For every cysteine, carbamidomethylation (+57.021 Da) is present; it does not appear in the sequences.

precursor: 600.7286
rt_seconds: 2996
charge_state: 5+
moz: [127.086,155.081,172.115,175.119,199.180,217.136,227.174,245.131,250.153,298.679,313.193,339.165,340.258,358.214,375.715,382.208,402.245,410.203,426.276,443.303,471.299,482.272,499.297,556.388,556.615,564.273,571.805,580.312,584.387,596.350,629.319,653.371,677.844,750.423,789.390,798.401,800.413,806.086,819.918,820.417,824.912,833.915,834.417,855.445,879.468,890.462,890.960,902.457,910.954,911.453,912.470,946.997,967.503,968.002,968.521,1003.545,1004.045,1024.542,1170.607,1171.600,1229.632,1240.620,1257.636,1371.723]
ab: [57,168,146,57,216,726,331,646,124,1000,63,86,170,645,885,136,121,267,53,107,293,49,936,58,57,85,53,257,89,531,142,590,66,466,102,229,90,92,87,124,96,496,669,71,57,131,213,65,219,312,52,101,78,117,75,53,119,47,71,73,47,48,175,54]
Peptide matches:
#1 MLLLLPEAGRPALSPGHSPPSGAPGPPAGVR (prob. 90%)
PTMs: none
Molecular formula: C134H219N39O37S
Calculated monoisotopic mass: 2998.6175 Da
Bond coverage: 11 of 30
Residues the ladder does not order: M1-L2, P6-S18, P19-A23, A28-V30
Peak assignments: 127.086 is int PG-CO, 155.081 is int PG, 175.119 is y1+, 199.180 is int LL-CO, 217.136 is a2+, 227.174 is int LL, 245.131 is b2+, 250.153 is y5++, 298.679 is y6++, 339.165 is int PPSG, 340.258 is int LLL, 358.214 is b3+, 375.715 is y8++, 402.245 is y4+, 410.203 is int PPSGA, 443.303 is a4+, 471.299 is b4+, 482.272 is y5-NH3+, 499.297 is y5+, 556.388 is a5+, 571.805 is y13-NH3++, 580.312 is y13++, 584.387 is b5+, 596.350 is y6+, 653.371 is y7+, 750.423 is y8+, 806.086 is y26+++, 1229.632 is y14-NH3+

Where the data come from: Taxonomy: Homo sapiens. Protease: trypsin. Fragmentation was done with HCD.